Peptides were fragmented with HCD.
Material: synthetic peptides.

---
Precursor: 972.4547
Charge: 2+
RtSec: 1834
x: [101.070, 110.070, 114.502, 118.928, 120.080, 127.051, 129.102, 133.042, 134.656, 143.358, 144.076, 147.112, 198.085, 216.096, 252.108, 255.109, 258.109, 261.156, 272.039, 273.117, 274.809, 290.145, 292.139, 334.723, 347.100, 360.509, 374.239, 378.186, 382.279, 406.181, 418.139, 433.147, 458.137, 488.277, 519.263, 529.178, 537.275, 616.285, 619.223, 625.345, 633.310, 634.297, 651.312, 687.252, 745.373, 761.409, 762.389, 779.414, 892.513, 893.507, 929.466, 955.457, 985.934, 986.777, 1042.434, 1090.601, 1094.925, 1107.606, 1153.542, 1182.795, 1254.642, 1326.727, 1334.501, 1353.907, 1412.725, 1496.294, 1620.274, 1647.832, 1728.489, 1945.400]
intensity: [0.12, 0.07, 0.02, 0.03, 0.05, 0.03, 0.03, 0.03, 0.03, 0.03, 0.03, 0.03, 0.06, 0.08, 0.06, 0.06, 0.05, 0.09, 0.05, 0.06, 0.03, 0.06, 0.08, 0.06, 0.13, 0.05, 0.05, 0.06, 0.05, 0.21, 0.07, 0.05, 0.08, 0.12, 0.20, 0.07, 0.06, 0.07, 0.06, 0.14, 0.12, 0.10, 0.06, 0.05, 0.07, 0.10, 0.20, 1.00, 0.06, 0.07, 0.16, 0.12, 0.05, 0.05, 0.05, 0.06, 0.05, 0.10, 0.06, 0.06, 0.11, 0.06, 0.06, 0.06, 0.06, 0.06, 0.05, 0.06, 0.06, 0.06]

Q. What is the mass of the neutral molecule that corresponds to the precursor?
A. Mass (neutral) 1942.895 Da, computed as (m/z − 1.00728) × 2.

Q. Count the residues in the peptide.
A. 18 amino acid residues.

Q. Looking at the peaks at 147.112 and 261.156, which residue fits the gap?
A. Spacing 114.044 -> asparagine (N), residue mass 114.043.

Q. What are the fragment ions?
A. 147.112 y1 +K; 261.156 y2 +N; 374.239 y3 +L; 488.277 y4 +N; 625.345 y5 +H; 779.414 y7 +PG; 892.513 y8 +I; 1107.606 y10 +SQ; 1254.642 y11 +F; 273.117 b3 +GSQ; 433.147 b4 +C[+57.0215]; 619.223 b6 +GE; 129.102 y1-H2O; 762.389 y7-NH3; 127.051 b2-H2O; 255.109 b3-H2O; 258.109 internal-GEA; 292.139 internal-PGH; 347.100 internal-C[+57.0215]GE; 406.181 internal-PGHN; 418.139 internal-C[+57.0215]GEA; 519.263 internal-PGHNL; 633.310 internal-PGHNLN; 101.070 Imm-Q; 110.070 Imm-H; 120.080 Imm-F; 133.042 Imm-C(cam)

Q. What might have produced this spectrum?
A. GSQC[+57.0215]GEAFSQIPGHNLNK
Probability correct: 99%
Close rivals: none

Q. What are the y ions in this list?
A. y1, y2, y3, y4, y5, y7, y8, y10 and y11.

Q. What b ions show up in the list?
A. b3, b4 and b6.

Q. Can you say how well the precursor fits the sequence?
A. Calculation gives m/z 972.4551, hence an error of -0.4 ppm.